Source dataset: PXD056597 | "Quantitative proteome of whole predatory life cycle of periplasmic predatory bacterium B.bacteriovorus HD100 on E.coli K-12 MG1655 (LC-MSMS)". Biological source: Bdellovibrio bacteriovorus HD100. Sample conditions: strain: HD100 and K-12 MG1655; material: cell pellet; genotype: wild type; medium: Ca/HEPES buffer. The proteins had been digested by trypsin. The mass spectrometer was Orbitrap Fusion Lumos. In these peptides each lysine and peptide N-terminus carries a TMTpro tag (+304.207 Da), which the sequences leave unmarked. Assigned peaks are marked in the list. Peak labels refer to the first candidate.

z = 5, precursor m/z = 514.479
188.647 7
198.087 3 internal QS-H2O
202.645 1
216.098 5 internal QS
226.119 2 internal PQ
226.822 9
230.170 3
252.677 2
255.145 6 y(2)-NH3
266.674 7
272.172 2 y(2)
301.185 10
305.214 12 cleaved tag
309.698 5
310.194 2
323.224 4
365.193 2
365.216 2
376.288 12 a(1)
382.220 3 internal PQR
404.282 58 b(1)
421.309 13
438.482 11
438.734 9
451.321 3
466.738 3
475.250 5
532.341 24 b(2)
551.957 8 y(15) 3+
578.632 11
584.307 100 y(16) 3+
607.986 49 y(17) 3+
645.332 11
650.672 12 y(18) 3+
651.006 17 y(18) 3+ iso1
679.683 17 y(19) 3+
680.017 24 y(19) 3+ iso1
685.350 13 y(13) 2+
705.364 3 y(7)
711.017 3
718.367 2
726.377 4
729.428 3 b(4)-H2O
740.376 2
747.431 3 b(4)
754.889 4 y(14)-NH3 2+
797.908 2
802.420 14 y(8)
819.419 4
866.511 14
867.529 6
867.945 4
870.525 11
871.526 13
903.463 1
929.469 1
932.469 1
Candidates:
1. VQSQAPQRPQGERPAGGFTPR [0.99]
Modified residues: only the fixed ones; Bond coverage: 10 of 20; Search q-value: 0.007; Residues the ladder does not order: Q7-R8, P9-R13, A15-T19, P20-R21